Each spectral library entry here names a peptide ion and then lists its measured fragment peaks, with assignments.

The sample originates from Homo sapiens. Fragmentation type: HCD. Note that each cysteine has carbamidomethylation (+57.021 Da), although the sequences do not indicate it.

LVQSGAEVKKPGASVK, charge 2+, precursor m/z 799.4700
126.055,53.1
129.102,87.7 (y(1)-H2O)
130.086,8.8 (y(1)-NH3)
138.055,100.0
144.066,18.5
147.113,21.1 (y(1))
168.066,37.5
185.165,57.7 (a(2))
186.076,31.0
200.139,12.2 (internal VQ-CO)
204.087,82.8
204.135,9.0
213.160,34.0 (b(2))
216.098,11.5 (internal QS)
228.135,12.4 (internal VQ)
242.186,12.0
246.182,8.7 (y(2))
262.151,18.7
267.063,8.6
274.092,7.9
333.214,19.7 (y(3))
341.218,31.6 (b(3))
510.233,7.7
540.316,11.0 (y(6)-H2O)
558.325,89.1 (y(6))
571.284,17.3
585.848,9.0 (y(12)++)
611.335,9.8
629.362,30.1 (y(13)++)
668.408,11.1 (y(7)-H2O)
671.338,10.2
675.879,13.3
684.387,37.4 (y(14)-H2O++)
684.880,70.4 (y(14)-NH3++)
686.420,36.3 (y(7))
693.391,94.5 (y(14)++)
726.415,9.8 (b(15)++)
735.426,10.9
735.922,11.1
738.653,7.6
742.924,36.8 (y(15)++)
743.450,13.9
743.845,9.9
784.423,8.0 (b(8))
790.464,33.3 (precursor-H2O++)
790.967,38.8 (precursor-H2O++ M+1)
791.480,11.3
814.513,23.6 (y(8))
850.872,8.0
927.603,19.8
929.953,11.0
1040.613,30.4 (b(10))
1056.648,7.7
1089.424,11.5
1111.616,10.0
1113.682,15.1
1170.688,31.1 (y(12))
1193.555,12.1
1257.717,50.5 (y(13))
1266.594,8.3
1357.581,19.5
1358.581,20.5
1368.756,9.1 (y(14)-NH3)
1385.780,13.7 (y(14))
Estimated confidence: near certain, 99%

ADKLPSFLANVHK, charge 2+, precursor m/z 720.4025
110.071,11.7 (imm(H))
120.081,4.6 (imm(F))
129.102,74.0 (y(1)-H2O)
130.086,3.8 (y(1)-NH3)
136.075,4.5
141.066,4.3
147.112,5.1 (y(1))
156.077,8.5
159.076,3.2 (a(2))
175.119,4.1
187.071,10.4 (b(2))
197.165,10.2
199.108,4.1
207.148,8.2
224.176,10.7
226.119,29.2
227.103,13.5
240.099,3.1
244.130,4.7 (internal DK)
266.161,15.3 (y(2)-H2O)
284.171,8.2 (y(2))
297.155,24.6 (b(3)-H2O)
315.166,11.0 (b(3))
316.114,9.4
325.159,3.2
339.203,4.9
340.188,5.5
342.129,10.3
357.212,4.4 (internal DKL)
357.251,3.6
383.239,3.1 (y(3))
392.231,5.3
400.255,3.9 (a(4))
410.240,62.5 (b(4)-H2O)
428.251,83.2 (b(4))
497.283,9.2 (y(4))
498.272,2.9 (y(9)-NH3++)
506.238,3.5
516.280,4.0 (internal PSFLA)
568.321,9.5 (y(5))
570.298,4.9
605.301,3.3
613.303,5.7
628.331,2.9
630.326,11.0 (internal PSFLAN)
681.405,4.8 (y(6))
702.384,3.5
707.360,13.2
711.384,4.0
729.391,25.4
759.416,5.3
838.457,4.1
866.441,17.6
867.461,5.6
891.524,3.0
915.502,5.7 (y(8))
968.518,3.3
974.568,4.7
994.549,15.4 (y(9)-H2O)
996.534,3.6
1012.557,100.0 (y(9))
1080.592,3.9
1125.648,4.1 (y(10))
1479.636,4.8
Estimated confidence: near certain, 99%

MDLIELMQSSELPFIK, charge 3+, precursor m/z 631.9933
136.075,8.2
147.113,24.6 (y(1))
157.133,7.6
175.118,7.8
179.106,6.3
197.129,12.8
199.181,9.2
201.124,12.8
213.087,9.0
213.213,6.3
213.230,6.4
215.139,100.0
217.082,5.3
217.135,6.1
227.176,6.7
230.114,5.6
243.134,32.9
245.129,22.3
247.074,26.0 (b(2))
258.145,5.5
260.105,8.4
260.198,11.3 (y(2))
271.542,5.3
342.128,42.9
356.217,9.6 (internal LIE)
358.212,8.1 (internal LPF)
358.429,4.8
360.158,26.8 (b(3))
365.191,7.8
428.219,5.0
445.246,10.5
455.213,10.4
460.642,5.1
502.282,8.7
504.317,74.2 (y(4))
512.259,5.8
524.236,20.7
602.285,34.0 (b(5))
614.329,5.9
617.400,11.4 (y(5))
637.314,9.3
655.329,22.0
658.369,67.1
682.370,5.9
715.372,20.7 (b(6))
740.416,7.7
746.444,10.0 (y(6))
750.398,9.2
768.409,20.2
771.454,44.8
833.475,27.4 (y(7))
884.533,11.6
920.505,57.2 (y(8))
997.624,22.3
1031.537,7.7 (y(9)-NH3)
1048.558,11.9 (y(9))
1197.730,22.0
Estimated confidence: near certain, 99%

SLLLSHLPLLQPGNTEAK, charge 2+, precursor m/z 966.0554
110.072,10.2 (imm(H))
136.076,4.8
173.129,5.9 (a(2))
175.120,9.9
201.124,15.5 (b(2))
218.151,9.1 (y(2))
223.156,5.1 (internal HL-CO)
225.099,7.9 (internal SH)
251.151,10.4 (internal HL)
314.208,19.4 (b(3))
338.179,12.1
339.215,5.1
407.231,7.3
408.234,9.1
425.242,5.2
448.241,4.9 (y(4))
451.268,5.5 (internal LLSH)
452.285,5.2
481.207,5.0
499.220,6.0 (internal PGNTE)
564.354,4.9
571.300,14.0
589.308,5.8
590.306,6.0
605.378,5.0
623.391,16.5 (a(6))
633.375,28.2 (b(6)-H2O)
651.385,31.8 (b(6))
659.343,8.2
660.345,20.2
661.348,21.3
698.349,5.7 (y(7)-H2O)
699.337,6.1 (y(7)-NH3)
716.360,83.5 (y(7))
736.476,16.9 (a(7))
746.460,12.1 (b(7)-H2O)
752.913,4.9 (y(14)++)
764.469,60.5 (b(7))
773.427,5.4
774.425,5.6
775.439,4.9
826.410,5.4 (y(8)-H2O)
827.395,10.7 (y(8)-NH3)
844.420,6.2 (y(8))
902.452,5.8
903.461,16.1
904.467,34.2
957.534,9.9 (precursor-NH3++)
974.618,5.5
1025.576,5.0
1040.528,9.8
1041.524,18.8
1042.529,22.8
1087.697,8.3 (b(10))
1150.621,6.8 (y(11)-NH3)
1154.614,6.0
1155.614,10.2
1167.641,100.0 (y(11))
1215.753,19.3 (b(11))
1269.712,6.3
1280.725,15.2 (y(12))
1417.786,7.6 (y(13))
1504.817,8.0 (y(14))
1505.798,6.1
Estimated confidence: near certain, 99%

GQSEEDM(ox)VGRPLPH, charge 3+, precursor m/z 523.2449
102.056,10.9 (imm(E))
110.072,32.4 (imm(H))
120.081,7.2
129.066,45.4
129.103,7.7
141.066,23.2
141.102,7.1
152.034,31.7
156.077,39.7 (y(1))
158.092,7.2 (a(2))
169.061,85.9 (b(2)-NH3)
171.076,13.3
175.119,8.2
186.088,85.6 (b(2))
189.087,23.5 (internal SE-CO)
199.072,11.5 (internal SE-H2O)
217.082,32.6 (internal SE)
235.119,47.3 (y(2)-H2O)
238.082,15.1
253.130,100.0 (y(2))
256.092,8.8 (b(3)-NH3)
273.119,9.4 (b(3))
338.697,7.6 (y(6)++)
439.751,10.8
449.542,9.4
461.750,16.5 (y(8)++)
463.266,14.4 (y(4))
478.265,8.0
487.268,11.2 (y(9)-CH4SO++)
490.237,7.2
502.870,8.3
503.070,8.5
503.272,12.0
503.471,7.4
505.890,11.5
511.565,9.0
511.895,13.7
519.264,21.1 (y(9)++)
542.778,12.4
551.786,16.5 (y(10)-CH4SO++)
574.779,15.8 (y(10)-H2O++)
583.785,39.4 (y(10)++)
603.840,8.7
604.075,7.4
604.332,13.3
616.305,8.1 (y(11)-CH4SO++)
639.301,10.7 (y(11)-H2O++)
648.306,16.6 (y(11)++)
659.822,34.6 (y(12)-CH4SO++)
676.390,44.0 (y(6))
682.814,8.4 (y(12)-H2O++)
691.822,65.9 (y(12)++)
716.894,7.1
717.384,8.5
775.458,20.2 (y(7))
782.087,7.6
858.492,8.9 (y(8)-CH4SO)
914.442,7.1
920.380,9.4
973.526,7.6 (y(9)-CH4SO)
1037.516,9.0 (y(9))
1066.518,14.2
1102.535,13.9
1130.516,29.8
Estimated confidence: near certain, 99%